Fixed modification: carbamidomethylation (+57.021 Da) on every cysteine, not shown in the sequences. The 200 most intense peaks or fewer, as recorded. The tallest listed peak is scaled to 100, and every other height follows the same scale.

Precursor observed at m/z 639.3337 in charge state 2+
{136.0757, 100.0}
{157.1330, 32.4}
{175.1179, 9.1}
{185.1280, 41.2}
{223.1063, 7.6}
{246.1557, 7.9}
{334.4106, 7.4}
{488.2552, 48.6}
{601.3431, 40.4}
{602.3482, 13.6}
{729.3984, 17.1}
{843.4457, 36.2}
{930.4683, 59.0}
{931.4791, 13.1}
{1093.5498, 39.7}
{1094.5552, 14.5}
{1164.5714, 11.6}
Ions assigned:
y1 175.12
y2 246.16
y4 488.26
y5 601.34
y6 729.40
y7 843.45
y8 930.47
y9 1093.55
y10 1164.57
b2 185.13
a2 157.13
Imm-Y 136.08
y5 isotope 602.35
y8 isotope 931.48
y9 isotope 1094.56
First choice: IAYSNQLNQAR - 0.99
Calculated mass: 1276.6524 Da
Explained intensity: 97%
Bond coverage: 9 of 10
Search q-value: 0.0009

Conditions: The proteins underwent trypsin digestion. Mass spectrometer used: Q Exactive Plus.